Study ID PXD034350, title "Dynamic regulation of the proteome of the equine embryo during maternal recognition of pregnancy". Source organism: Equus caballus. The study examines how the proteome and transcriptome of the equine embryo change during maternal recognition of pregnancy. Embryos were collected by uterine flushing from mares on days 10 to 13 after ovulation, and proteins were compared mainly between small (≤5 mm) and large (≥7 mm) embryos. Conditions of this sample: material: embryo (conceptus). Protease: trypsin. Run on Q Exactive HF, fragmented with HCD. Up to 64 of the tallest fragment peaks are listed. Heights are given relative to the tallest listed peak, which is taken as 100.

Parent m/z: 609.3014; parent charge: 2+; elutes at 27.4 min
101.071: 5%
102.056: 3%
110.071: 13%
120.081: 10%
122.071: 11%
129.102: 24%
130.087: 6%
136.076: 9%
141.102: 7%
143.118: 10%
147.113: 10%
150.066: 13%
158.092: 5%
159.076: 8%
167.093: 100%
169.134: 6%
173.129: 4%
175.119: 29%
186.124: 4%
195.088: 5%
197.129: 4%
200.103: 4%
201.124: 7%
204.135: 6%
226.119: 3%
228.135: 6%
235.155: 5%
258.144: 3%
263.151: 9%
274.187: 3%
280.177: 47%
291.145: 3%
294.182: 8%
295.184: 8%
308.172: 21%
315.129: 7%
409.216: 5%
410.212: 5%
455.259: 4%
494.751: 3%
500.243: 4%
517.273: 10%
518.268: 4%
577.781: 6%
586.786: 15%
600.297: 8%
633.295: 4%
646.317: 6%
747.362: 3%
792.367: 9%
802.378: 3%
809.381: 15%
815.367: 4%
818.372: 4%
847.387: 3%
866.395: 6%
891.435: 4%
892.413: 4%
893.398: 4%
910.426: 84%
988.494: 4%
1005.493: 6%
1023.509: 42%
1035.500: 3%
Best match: H[+57.0215]LTYENVER
Confidence: 80%
Other candidates: [+57.0215]-HLTYENVER, probability 10%
Protein's organism: Equus caballus
Marked peaks (top candidate):
- y1, 175.119
- y4, 517.273
- y5, 646.317
- y6, 809.381
- y7, 910.426
- y8, 1023.509
- b2, 308.172
- b3, 409.216
- b6, 815.367
- y1-17, 158.092
- y4-17, 500.243
- y7-18, 892.413
- y7-17, 893.398
- y8-18, 1005.493
- a1, 167.093
- a2, 280.177
- prec-18^2, 600.297
- E immonium, 102.056
- H immonium, 110.071
- Y immonium, 136.076